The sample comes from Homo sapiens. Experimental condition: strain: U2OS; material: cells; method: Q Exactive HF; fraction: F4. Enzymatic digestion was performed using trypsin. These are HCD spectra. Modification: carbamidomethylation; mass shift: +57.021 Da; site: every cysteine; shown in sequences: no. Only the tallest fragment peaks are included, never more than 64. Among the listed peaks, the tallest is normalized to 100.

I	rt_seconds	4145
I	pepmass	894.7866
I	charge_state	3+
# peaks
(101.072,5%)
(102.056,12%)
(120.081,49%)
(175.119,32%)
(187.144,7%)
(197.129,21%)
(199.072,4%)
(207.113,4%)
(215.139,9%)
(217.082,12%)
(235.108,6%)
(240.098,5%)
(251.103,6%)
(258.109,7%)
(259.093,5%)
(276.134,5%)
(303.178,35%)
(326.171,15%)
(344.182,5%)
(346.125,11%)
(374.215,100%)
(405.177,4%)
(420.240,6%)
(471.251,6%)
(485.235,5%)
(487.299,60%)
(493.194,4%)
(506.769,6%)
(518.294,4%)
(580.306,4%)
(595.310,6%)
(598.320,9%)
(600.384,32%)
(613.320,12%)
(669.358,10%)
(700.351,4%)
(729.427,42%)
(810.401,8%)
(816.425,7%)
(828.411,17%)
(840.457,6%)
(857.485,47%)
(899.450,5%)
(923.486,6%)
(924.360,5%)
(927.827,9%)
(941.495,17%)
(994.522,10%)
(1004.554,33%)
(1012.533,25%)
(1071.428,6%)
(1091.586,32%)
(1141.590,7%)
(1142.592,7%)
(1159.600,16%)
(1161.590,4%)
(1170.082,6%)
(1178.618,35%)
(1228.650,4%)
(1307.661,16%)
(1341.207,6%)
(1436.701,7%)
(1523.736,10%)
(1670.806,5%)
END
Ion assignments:
175.119 → y1
303.178 → y2
374.215 → y3
487.299 → y4
600.384 → y5
729.427 → y6
857.485 → y7
1004.554 → y8
1091.586 → y9
1178.618 → y10
1307.661 → y11
1436.701 → y12
1523.736 → y13
1670.806 → y14
1170.082 → y21^2+
215.139 → b2
344.182 → b3
613.320 → b6
700.351 → b7
828.411 → b8
941.495 → b9
1012.533 → b10
1159.600 → b11
840.457 → y7-NH3
420.240 → y7-H2O^2+
1161.590 → y10-NH3
197.129 → b2-H2O
326.171 → b3-H2O
595.310 → b6-H2O
810.401 → b8-H2O
923.486 → b9-H2O
994.522 → b10-H2O
1141.590 → b11-H2O
187.144 → a2
199.072 → int SE-H2O
207.113 → int FS-CO
217.082 → int SE
235.108 → int FS
240.098 → int QE-H2O
258.109 → int QE
259.093 → int EE
276.134 → int FQ
346.125 → int SEE
405.177 → int FQE
485.235 → int PTASQ
493.194 → int FSEE
598.320 → int PTASQL
101.072 → Imm-Q
102.056 → Imm-E
120.081 → Imm-F
1142.592 → b11-H2O iso1
Top candidate: ITEPTASQLAFSEESSFQELLAQR (confidence 0.99)
Molecular formula: C117H184N30O42
Error: +7.3 ppm
Explained intensity: 91%
Backbone bonds with an ion: 20 of 23
Protein: Zinc finger protein 599 (ZNF599, Q96NL3)
Observed mass: 2681.338 Da
Order not fixed by the main ion series: I1-T2, P4-A6